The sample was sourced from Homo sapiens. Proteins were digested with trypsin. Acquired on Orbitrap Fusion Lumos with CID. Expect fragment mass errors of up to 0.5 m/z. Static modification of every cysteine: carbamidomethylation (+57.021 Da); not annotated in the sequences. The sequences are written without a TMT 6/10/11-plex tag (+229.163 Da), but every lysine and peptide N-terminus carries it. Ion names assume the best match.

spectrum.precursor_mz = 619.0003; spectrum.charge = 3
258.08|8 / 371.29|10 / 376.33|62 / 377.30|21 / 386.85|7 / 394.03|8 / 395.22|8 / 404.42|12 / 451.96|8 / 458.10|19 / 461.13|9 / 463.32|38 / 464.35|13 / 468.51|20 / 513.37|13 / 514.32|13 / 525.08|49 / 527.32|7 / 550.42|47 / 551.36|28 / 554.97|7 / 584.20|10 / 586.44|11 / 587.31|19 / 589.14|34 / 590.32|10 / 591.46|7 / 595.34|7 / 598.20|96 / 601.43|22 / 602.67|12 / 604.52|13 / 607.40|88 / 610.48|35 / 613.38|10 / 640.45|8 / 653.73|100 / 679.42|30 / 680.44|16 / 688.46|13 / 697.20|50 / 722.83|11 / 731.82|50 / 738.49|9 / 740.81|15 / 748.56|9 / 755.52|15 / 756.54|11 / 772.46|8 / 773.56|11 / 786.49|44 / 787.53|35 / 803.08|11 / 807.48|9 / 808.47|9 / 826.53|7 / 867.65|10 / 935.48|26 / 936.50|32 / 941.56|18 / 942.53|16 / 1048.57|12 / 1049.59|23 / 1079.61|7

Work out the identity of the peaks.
{"y1 +K": 376.33, "y2 +S": 463.32, "y3 +S": 550.42, "y4 +E": 679.42, "y5 +Q": 807.48, "y5^2": 404.42, "y6^2 +L": 461.13, "b3 +VEQ": 586.44, "b5 +EG": 772.46, "b5^2": 386.85, "b6 +Y": 935.48, "b6^2": 468.51, "b7 +L": 1048.57, "b7^2": 525.08, "b8^2 +Q": 589.14, "b9^2 +E": 653.73, "b10^2 +S": 697.20, "y6-H2O^2": 451.96, "y1 isotope": 377.30, "y2 isotope": 464.35, "y4 isotope": 680.44}

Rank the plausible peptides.
  VEQEGYLQESSK, high, 99%

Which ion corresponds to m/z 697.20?
m/z 697.20 = b10^2; the first 10 residues (VEQEGYLQES), charge 2+.

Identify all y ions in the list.
y1, y2, y3, y4, y5 and y6.

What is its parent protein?
Transcriptional activator Myb (MYB, P10242), residues 193 to 204.